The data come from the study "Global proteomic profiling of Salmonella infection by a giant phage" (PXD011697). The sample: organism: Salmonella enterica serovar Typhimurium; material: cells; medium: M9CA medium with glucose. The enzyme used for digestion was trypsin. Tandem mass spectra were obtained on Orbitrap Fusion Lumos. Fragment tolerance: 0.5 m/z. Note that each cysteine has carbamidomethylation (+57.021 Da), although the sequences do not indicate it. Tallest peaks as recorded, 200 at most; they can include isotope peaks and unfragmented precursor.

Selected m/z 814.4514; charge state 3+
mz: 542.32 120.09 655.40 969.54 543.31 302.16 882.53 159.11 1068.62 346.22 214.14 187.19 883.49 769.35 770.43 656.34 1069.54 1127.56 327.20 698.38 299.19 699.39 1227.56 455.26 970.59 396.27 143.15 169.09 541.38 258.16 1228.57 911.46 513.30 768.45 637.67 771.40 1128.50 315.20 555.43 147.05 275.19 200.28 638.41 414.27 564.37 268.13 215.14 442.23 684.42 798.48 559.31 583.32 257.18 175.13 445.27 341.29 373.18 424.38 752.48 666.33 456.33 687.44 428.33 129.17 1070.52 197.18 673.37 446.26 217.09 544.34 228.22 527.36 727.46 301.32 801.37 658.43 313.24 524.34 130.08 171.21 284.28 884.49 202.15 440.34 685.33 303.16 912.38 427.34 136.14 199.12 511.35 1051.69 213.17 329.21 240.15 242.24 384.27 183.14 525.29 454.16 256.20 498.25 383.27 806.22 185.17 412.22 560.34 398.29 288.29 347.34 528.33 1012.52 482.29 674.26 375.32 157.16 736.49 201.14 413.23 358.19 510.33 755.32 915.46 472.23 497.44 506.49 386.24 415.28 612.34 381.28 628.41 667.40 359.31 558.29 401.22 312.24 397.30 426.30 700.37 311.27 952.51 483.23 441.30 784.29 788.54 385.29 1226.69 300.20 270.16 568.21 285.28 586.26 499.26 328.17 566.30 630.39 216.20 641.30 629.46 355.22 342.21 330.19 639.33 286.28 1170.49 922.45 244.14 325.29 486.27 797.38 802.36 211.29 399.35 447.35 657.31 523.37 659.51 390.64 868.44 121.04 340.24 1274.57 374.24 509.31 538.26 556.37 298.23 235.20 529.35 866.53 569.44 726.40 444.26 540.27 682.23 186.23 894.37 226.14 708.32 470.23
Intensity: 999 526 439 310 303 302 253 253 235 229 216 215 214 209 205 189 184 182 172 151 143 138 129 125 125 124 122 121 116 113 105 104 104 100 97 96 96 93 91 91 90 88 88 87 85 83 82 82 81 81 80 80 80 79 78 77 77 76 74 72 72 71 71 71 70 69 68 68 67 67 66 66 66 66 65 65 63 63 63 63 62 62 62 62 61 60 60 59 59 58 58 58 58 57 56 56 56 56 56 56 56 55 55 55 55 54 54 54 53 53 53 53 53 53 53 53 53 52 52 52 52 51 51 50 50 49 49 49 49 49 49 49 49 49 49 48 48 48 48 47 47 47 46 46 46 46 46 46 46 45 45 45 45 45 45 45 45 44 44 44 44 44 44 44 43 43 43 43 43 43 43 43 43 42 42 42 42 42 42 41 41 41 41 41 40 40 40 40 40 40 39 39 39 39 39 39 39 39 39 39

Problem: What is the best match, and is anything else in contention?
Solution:
#1 AAAIQQTNLTDFVVSNILPVAQK: 99%

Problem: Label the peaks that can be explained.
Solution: 542.32 (y5), 120.09 (imm F), 655.40 (y6), 969.54 (y9), 543.31 (y5 M+1), 882.53 (y8), 1068.62 (y10), 346.22 (y3), 214.14 (b3), 656.34 (y6 M+1), 1069.54 (y10 M+1), 1127.56 (b11), 327.20 (b4), 299.19 (a4), 455.26 (b5), 970.59 (y9 M+1), 143.15 (b2), 258.16 (y2-NH3), 911.46 (b9), 768.45 (y7), 637.67 (b12++), 1128.50 (b11 M+1), 555.43 (b11-H2O++), 147.05 (y1), 275.19 (y2), 564.37 (b11++), 684.42 (b7), 798.48 (b8), 583.32 (b6), 257.18 (y2-H2O), 445.27 (y4), 912.38 (b9 M+1), 1012.52 (b10), 1274.57 (b12)

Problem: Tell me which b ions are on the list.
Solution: b2, b3, b4, b5, b6, b7, b8, b9, b10, b11 and b12.

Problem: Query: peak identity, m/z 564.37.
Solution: The ion b11++ gives the peak at m/z 564.37; it corresponds to the first 11 residues (AAAIQQTNLTD), charge 2+.